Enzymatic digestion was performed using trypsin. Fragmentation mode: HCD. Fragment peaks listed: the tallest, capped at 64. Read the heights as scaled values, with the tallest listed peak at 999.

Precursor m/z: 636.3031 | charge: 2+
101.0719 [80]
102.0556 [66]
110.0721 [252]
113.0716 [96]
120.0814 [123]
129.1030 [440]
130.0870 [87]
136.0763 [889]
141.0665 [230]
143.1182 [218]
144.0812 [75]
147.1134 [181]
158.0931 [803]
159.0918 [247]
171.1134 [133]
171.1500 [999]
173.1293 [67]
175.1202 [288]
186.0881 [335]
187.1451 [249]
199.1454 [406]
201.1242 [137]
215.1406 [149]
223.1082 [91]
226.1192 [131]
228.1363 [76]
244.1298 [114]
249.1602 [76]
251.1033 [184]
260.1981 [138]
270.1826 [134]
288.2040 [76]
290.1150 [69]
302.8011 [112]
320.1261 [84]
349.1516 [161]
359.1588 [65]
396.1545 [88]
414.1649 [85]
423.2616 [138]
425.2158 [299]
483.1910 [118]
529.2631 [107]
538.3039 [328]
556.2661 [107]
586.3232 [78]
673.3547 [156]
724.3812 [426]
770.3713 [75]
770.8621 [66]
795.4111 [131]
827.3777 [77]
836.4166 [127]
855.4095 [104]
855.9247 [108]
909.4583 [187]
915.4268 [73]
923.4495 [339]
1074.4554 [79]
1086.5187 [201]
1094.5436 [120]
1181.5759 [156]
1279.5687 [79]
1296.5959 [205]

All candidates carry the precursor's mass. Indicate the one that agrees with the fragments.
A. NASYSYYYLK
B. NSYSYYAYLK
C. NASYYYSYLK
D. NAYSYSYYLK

D, peptide NAYSYSYYLK. b and y ions matched in the spectrum: 7 for A, 3 for B, 7 for C and 10 for D.

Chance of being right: 99%
Explained peaks: y1-H2O at 129.10; y1-NH3 at 130.09; Imm-Y at 136.08; y1 at 147.11; a2 at 158.09; b2 at 186.09; y2 at 260.20; b3 at 349.15; internal-YSY-H2O at 396.15; internal-YSY at 414.16; y3 at 423.26; y4 at 586.32; y5 at 673.35; y6 at 836.42; y7 at 923.45; y8 at 1086.52